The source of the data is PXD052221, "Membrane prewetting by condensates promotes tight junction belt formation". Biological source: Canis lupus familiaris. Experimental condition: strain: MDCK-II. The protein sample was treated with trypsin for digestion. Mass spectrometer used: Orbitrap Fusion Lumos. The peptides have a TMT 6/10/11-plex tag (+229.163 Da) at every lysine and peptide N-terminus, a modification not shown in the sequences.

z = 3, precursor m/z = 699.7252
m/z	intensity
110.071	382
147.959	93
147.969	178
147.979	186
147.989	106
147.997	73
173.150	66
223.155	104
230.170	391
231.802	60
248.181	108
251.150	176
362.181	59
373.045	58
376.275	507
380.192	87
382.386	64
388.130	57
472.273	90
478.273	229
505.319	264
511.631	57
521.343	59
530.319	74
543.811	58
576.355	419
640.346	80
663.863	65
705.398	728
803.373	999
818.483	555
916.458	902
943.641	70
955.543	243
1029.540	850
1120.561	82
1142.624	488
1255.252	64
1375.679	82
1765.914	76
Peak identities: {"y(1)": 376.275, "y(2)": 505.319, "y(3)": 576.355, "y(4)": 705.398, "y(5)": 818.483, "y(6)": 955.543, "y(6)++": 478.273, "b(2)": 472.273, "b(5)": 803.373, "b(6)": 916.458, "b(7)": 1029.540, "b(8)": 1142.624, "b(9)++": 640.346, "IH-CO internal": 223.155, "IH internal": 251.150, "HLE-H2O internal": 362.181, "HLE internal": 380.192, "immonium H": 110.071, "whole tag": 230.170}
Assignment: NQSEDLIIHLEAEK, 0.99
Cleavages seen: 10 of 13
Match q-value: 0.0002
Source protein: Golgin A4 (GOLGA4, A0A8P0PQR9)
Position in protein: 637-650
Taxon: Canis lupus